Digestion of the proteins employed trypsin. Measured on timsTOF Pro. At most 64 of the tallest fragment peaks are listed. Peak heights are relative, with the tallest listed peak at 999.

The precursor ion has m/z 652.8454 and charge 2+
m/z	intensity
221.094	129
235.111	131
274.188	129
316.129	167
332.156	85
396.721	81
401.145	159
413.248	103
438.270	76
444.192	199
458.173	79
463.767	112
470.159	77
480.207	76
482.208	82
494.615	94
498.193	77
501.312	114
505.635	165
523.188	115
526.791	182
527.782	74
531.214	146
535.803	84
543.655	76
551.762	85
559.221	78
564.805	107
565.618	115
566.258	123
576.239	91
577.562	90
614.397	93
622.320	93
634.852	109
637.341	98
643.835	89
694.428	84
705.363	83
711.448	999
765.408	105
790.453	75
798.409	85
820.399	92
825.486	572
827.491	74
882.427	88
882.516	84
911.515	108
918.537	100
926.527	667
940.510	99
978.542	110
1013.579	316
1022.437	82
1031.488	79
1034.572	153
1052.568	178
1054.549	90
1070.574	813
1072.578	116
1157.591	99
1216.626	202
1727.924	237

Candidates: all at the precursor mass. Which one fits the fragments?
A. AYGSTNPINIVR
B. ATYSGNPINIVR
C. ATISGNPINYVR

A, peptide AYGSTNPINIVR. Looking at matched b and y ions, we get 13 for A, 8 for B and 1 for C.

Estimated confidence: secure, 99%
Fragment annotation:
* 274.188 = y2
* 501.312 = y4
* 614.397 = y5
* 711.448 = y6
* 825.486 = y7
* 413.248 = y7++
* 926.527 = y8
* 463.767 = y8++
* 1013.579 = y9
* 1070.574 = y10
* 535.803 = y10++
* 235.111 = b2
* 480.207 = b5
* 694.428 = y6-NH3
* 1052.568 = y10-H2O
* 526.791 = y10-H2O++
* 1216.626 = y11-NH3
* 576.239 = b6-H2O
* 643.835 = precursor-H2O++
* 438.270 = internal PINI